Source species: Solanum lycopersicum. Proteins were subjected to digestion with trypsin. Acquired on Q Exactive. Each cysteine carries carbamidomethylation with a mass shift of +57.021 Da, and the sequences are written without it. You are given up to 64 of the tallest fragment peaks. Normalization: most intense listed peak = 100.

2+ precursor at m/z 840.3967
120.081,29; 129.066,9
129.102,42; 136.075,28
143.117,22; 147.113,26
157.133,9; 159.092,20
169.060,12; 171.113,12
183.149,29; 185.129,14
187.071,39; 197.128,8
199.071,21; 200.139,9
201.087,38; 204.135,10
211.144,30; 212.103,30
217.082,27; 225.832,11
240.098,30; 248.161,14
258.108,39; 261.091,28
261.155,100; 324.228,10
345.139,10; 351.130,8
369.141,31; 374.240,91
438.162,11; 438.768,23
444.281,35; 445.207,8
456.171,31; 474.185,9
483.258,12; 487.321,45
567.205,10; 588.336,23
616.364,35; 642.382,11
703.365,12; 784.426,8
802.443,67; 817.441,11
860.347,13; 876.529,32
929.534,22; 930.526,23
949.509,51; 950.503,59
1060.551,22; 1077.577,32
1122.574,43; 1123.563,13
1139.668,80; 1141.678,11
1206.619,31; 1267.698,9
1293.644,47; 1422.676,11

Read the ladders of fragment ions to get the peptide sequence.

The precursor at m/z 840.3967, charge 2+, has a neutral mass of 1678.779 Da.

From a start of water plus a proton (19.018), the y ions read from the C-terminal end:
y1 147.113: +128.095 = K
y2 204.135: +57.022 = G
y3 261.155: +57.020 = G
y4 374.240: +113.085 = L/I
y5 487.321: +113.081 = L/I
y6 616.364: +129.043 = E
y7 802.443: +186.079 = W
y8 949.509: +147.066 = F
y9 1077.577: +128.068 = Q
y10 1206.619: +129.042 = E
y11 1293.644: +87.025 = S
y12 1422.676: +129.032 = E
From the final y ion to the full peptide (MH+): 257.11 = a gap that may be A + W, or E + Q (this step gives no order)

Take a proton (1.007) as the start and read the b series from the N-terminus:
b 187.071: +186.064 = a gap that may be W, or A + D, or E + G (this step gives no order)
b 258.108: +71.037 = A
b 474.185: +216.077 = a gap that may be D + T, or E + S (this step gives no order)

Putting the steps together: [gap 186.064]AESEQFWELLGGK. This is not a full sequence. Any L could be I.

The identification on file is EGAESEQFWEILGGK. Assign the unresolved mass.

- EG: calculated 186.064, observed 186.064
Calculated mass 1678.784 Da; observed 1678.779 Da.

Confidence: secure, 99%
Peak identities: 147.113 y1; 204.135 y2; 261.155 y3; 374.240 y4; 487.321 y5; 616.364 y6; 802.443 y7; 949.509 y8; 1077.577 y9; 1206.619 y10; 1293.644 y11; 1422.676 y12; 187.071 b2; 258.108 b3; 474.185 b5; 129.102 y1-H2O; 784.426 y7-H2O; 1060.551 y9-NH3; 169.060 b2-H2O; 240.098 b3-H2O; 369.141 b4-H2O; 456.171 b5-H2O; 860.347 b8-H2O; 129.066 int(GA); 143.117 int(LG-CO); 171.113 int(LG); 199.071 int(ES-H2O); 201.087 int(AE); 217.082 int(ES); 345.139 int(SEQ); 120.081 F immonium; 159.092 W immonium